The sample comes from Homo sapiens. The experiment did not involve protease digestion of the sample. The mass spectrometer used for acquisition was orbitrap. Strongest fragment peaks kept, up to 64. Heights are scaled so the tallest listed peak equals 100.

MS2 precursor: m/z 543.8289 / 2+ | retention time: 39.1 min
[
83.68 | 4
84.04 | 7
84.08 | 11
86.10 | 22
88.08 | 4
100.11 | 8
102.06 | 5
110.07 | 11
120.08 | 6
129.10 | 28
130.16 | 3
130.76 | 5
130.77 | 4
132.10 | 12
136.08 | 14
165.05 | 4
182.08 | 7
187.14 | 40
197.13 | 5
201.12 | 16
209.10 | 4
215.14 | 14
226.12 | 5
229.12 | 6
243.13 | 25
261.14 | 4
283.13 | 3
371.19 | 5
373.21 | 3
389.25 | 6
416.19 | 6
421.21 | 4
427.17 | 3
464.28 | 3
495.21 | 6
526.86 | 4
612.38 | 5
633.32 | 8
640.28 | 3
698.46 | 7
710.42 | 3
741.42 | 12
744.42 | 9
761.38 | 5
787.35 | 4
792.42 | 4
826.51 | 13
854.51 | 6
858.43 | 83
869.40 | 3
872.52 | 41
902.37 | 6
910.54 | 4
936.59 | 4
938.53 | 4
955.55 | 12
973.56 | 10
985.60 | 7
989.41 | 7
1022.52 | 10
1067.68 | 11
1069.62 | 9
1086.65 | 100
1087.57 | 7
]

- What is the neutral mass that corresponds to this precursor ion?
  Take the m/z, subtract 1.00728, multiply what remains by 2, and you get 1085.643 Da.

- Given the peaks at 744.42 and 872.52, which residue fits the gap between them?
  The difference is 128.10, which corresponds to lysine (K), residue mass 128.09.

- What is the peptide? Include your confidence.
  TLKKQVQEL
Confidence: 0.95
Alternative assignments: none

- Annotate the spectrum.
  * 1086.65 = precursor
* 872.52 = y_7
* 187.14 = a_2
* 243.13 = y_2-H2O
* 86.10 = L/I immonium
* 215.14 = b_2
* 826.51 = b_7
* 955.55 = b_8
* 132.10 = y_1
* 84.08 = K-NH3 immonium
* 744.42 = y_6
* 985.60 = y_8
* 698.46 = b_6
* 84.04 = E-H2O immonium
* 854.51 = y_7-H2O
* 371.19 = y_3-H2O
* 102.06 = E immonium
* 197.13 = b_2-H2O
* 261.14 = y_2
* 938.53 = b_8-NH3

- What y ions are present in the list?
  y1, y2, y6, y7 and y8.

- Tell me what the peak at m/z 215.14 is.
  The peak at m/z 215.14 is assigned to b_2, which represents the first 2 residues (TL), charge 1+.

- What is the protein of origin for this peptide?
  Phosphatidylinositol-3,5-bisphosphate 3-phosphatase MTMR3 (MTMR3, Q13615), residues 1044 to 1052.

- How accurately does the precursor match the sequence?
  -1.1 ppm, based on a calculated m/z of 543.8295.